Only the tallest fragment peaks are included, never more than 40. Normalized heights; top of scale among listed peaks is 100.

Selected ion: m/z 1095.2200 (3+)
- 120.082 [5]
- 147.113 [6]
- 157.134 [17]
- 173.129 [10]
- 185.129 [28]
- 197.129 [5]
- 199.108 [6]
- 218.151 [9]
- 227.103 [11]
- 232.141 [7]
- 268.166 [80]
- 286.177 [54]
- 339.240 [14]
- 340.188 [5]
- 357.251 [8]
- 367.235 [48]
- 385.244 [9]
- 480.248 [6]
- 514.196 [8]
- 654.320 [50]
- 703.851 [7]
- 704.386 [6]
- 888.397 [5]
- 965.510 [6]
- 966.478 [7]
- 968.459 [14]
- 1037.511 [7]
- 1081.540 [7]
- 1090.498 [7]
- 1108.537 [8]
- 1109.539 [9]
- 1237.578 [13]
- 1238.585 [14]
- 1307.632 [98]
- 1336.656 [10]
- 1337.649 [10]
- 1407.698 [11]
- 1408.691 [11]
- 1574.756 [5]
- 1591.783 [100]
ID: [Carbamyl]-GFAPLTSRGSQQYRALTVPELTQQMFDAK (90%)
Formula: C144H227N41O45S; Matched intensity: 47%; Observed mass: 3282.638 Da
Explained peaks:
147.113: y(1)
218.151: y(2)
480.248: y(4)
968.459: y(8)
1081.540: y(9)
1307.632: y(11)
654.320: y(11)²⁺
703.851: y(12)²⁺
268.166: int ALT-H2O
286.177: int ALT
340.188: int PEL
385.244: int ALTV
120.082: F immonium

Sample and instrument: Sample source (organism): Homo sapiens. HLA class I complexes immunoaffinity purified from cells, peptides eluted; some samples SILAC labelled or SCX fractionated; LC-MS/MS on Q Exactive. Conditions of this sample: material: cells; extract: HLA class I bound peptides (immunoprecipitation); fraction: SCX fraction 1. Fragmentation: HCD.